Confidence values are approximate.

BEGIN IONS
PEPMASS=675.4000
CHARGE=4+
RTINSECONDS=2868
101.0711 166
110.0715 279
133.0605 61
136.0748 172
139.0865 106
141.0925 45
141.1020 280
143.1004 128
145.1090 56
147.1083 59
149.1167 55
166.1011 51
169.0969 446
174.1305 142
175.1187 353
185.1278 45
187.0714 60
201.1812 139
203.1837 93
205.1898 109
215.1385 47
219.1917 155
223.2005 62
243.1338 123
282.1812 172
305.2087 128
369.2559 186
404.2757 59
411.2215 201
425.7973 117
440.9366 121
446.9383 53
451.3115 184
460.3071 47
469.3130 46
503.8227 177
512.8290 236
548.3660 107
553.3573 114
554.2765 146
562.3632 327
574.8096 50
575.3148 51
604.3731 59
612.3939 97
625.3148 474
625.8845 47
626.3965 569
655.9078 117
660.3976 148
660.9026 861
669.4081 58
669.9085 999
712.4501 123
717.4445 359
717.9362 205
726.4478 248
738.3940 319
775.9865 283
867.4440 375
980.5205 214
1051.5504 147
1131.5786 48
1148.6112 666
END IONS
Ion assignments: y(1) +R (175.1187), y(4) +NQH (554.2765), y(5) +A (625.3148), y(6) +I (738.3940), y(7) +E (867.4440), y(8) +L (980.5205), y(9) +A (1051.5504), y(10) +P (1148.6112), y(10)++ (574.8096), b(1)++ +[+304.2054]-K[+304.2054] (369.2559), b(2)++ +I (425.7973), b(3)++ +S (469.3130), b(4)++ +S (512.8290), b(5)++ +V (562.3632), b(6)++ +Q (626.3965), b(7)++ +S (669.9085), b(8)++ +I (726.4478), b(9)++ +V (775.9865), y(10)-NH3 (1131.5786), b(3)-H2O++ (460.3071), b(4)-H2O++ (503.8227), b(5)-H2O++ (553.3573), b(7)-H2O++ (660.9026), b(8)-H2O++ (717.4445), b(8)-NH3++ (717.9362), internal PA-CO (141.1020), internal PA (169.0969), internal AL (185.1278), internal LE-CO (215.1385), internal LE (243.1338), internal PAL (282.1812), internal PALE (411.2215), imm. Q (101.0711), imm. H (110.0715), intact tag (305.2087), y(10)++ M+1 (575.3148)
First choice: [+304.2054]-K[+304.2054]ISSVQSIVPALEIANQHR (confidence 99%)
Mods: an iTRAQ 8-plex tag on the N-terminus and an iTRAQ 8-plex tag on K1
Chemical formula: C105[13C]14H204N34[15N]2O34
Error: -1.6 ppm
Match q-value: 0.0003
Protein match: 60 kDa heat shock protein, mitochondrial (hsp60, E7D7N6)
Protein's organism: Ctenopharyngodon idella
Observed mass: 2697.571 Da

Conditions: Protease used: trypsin. Instrument of acquisition: Q Exactive.